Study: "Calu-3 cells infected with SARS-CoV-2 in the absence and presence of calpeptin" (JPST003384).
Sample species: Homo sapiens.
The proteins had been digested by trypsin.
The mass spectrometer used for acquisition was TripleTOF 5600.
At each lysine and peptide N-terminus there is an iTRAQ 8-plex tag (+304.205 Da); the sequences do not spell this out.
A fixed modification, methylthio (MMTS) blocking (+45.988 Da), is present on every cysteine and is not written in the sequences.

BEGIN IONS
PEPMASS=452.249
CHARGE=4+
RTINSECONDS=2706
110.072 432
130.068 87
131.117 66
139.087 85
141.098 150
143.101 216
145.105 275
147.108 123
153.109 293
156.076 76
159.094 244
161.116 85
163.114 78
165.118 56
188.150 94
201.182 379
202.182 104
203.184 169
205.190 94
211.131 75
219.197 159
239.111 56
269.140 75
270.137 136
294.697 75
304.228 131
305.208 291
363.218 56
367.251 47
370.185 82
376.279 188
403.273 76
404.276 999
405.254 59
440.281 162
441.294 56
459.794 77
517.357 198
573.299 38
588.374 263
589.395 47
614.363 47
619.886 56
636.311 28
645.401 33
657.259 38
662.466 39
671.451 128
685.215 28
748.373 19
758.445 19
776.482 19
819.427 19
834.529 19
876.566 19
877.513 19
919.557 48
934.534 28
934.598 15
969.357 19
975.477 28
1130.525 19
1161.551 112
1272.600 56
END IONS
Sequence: VIQWCTHHK (99%)
Molecular formula: C67[13C]14H128N22[15N]2O18S2 | Intensity explained: 41% | Bonds covered: 6 of 8 | Neutral mass: 1804.967 Da
Matched peaks: 110.072: imm H; 159.094: imm W; 294.697: y2^2; 305.208: tag ion; 363.218: y3^2; 376.279: a1; 404.276: b1; 517.357: b2; 588.374: y2; 636.311: y7-18^2; 975.477: y5; 1161.551: y6; 1272.600: y7-17